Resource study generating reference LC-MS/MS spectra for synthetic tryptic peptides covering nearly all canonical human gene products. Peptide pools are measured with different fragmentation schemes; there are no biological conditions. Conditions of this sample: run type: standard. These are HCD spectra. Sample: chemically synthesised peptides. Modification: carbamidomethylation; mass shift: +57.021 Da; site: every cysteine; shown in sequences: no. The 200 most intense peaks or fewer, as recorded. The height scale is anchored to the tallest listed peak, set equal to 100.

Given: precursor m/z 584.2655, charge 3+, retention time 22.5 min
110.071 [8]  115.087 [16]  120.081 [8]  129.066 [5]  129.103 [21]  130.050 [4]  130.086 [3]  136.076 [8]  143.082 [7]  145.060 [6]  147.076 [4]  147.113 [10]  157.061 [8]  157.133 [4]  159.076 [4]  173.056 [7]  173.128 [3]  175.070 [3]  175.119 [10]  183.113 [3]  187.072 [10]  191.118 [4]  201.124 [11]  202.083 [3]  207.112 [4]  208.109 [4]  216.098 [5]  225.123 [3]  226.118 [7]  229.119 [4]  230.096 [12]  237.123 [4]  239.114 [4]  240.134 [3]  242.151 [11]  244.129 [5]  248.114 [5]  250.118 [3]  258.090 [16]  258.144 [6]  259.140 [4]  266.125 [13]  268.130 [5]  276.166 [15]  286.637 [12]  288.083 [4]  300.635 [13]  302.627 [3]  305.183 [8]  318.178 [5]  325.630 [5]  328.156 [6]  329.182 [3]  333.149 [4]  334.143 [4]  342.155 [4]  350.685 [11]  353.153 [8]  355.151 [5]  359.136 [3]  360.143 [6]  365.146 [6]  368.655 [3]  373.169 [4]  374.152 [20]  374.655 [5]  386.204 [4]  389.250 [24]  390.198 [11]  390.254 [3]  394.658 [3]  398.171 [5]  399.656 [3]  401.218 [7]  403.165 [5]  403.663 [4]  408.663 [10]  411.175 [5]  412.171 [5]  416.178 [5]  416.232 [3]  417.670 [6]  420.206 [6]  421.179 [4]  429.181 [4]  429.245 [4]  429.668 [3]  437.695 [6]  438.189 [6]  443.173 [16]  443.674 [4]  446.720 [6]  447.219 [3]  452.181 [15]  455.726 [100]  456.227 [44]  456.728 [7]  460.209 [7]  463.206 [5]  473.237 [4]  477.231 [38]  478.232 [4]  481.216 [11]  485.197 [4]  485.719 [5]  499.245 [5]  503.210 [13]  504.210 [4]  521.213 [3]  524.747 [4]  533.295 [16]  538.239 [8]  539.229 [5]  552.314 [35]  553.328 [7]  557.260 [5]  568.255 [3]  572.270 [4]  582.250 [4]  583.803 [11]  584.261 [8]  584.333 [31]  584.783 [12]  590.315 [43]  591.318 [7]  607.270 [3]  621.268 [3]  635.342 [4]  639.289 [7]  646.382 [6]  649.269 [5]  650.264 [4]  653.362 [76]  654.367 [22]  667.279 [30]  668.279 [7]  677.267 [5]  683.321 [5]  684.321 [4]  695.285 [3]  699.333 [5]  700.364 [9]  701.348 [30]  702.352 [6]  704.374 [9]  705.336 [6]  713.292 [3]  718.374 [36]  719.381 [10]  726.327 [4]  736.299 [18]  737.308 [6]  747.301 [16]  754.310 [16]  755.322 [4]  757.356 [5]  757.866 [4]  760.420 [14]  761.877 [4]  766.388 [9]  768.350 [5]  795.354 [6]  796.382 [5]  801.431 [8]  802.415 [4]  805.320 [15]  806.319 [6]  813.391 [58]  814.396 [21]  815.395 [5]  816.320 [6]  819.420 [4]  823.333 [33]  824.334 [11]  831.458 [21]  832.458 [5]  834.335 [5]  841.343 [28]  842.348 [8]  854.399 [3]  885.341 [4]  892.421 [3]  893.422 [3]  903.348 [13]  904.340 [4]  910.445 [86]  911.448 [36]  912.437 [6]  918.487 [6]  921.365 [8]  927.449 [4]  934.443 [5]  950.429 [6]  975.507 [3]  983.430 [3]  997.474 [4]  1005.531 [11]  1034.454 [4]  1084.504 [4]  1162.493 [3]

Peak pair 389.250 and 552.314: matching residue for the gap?
For a gap of 163.064, the match is tyrosine (Y), with residue mass 163.063.

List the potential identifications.
GAHSQGESSPCTYITR (very high, 99%)

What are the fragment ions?
immonium H = 110.071 | b2 = 129.066 | immonium Y = 136.076 | int(SS-CO) = 147.076 | int(SS-H2O) = 157.061 | int(GE-CO) = 159.076 | int(SS) = 175.070 | y1 = 175.119 | int(GE) = 187.072 | int(SQ) = 216.098 | int(PC-CO) = 230.096 | b3-H2O = 248.114 | int(PC) = 258.090 | y2-NH3 = 259.140 | b3 = 266.125 | y2 = 276.166 | y5-H2O^2 = 318.178 | b7-NH3^2 = 325.630 | b7^2 = 334.143 | int(PCT) = 359.136 | b8-H2O^2 = 368.655 | y3 = 389.250 | y3+i = 390.254 | b9-H2O^2 = 412.171 | b9^2 = 421.179 | y7-H2O^2 = 446.720 | y7-H2O^2+i = 447.219 | y7^2 = 455.726 | y7^2+i = 456.227 | y7^2+2i = 456.728 | b5-H2O = 463.206 | b5 = 481.216 | y8^2 = 499.245 | b6-NH3 = 521.213 | b6 = 538.239 | y4 = 552.314 | precursor^3 = 584.261 | a7 = 639.289 | b7-H2O = 649.269 | y5 = 653.362 | y5+i = 654.367 | b7 = 667.279 | b7+i = 668.279 | b8-H2O = 736.299 | b8-H2O+i = 737.308 | b8 = 754.310 | y6 = 813.391 | y6+i = 814.396 | y6+2i = 815.395 | b9-H2O = 823.333 | b9-H2O+i = 824.334 | b9 = 841.343 | b9+i = 842.348 | y7 = 910.445 | y7+i = 911.448 | b10-NH3 = 921.365 | y8 = 997.474 | y9 = 1084.504

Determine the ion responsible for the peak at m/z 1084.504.
The ion y9 gives the peak at m/z 1084.504; it corresponds to the last 9 residues (SSPCTYITR), charge 1+.

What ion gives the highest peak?
The ion y7^2 accounts for m/z 455.726: the last 7 residues (PCTYITR), charge 2+.

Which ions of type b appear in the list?
b2, b3, b5, b6, b7, b8 and b9.

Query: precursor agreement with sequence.
Calc. m/z 584.2653, error +0.4 ppm.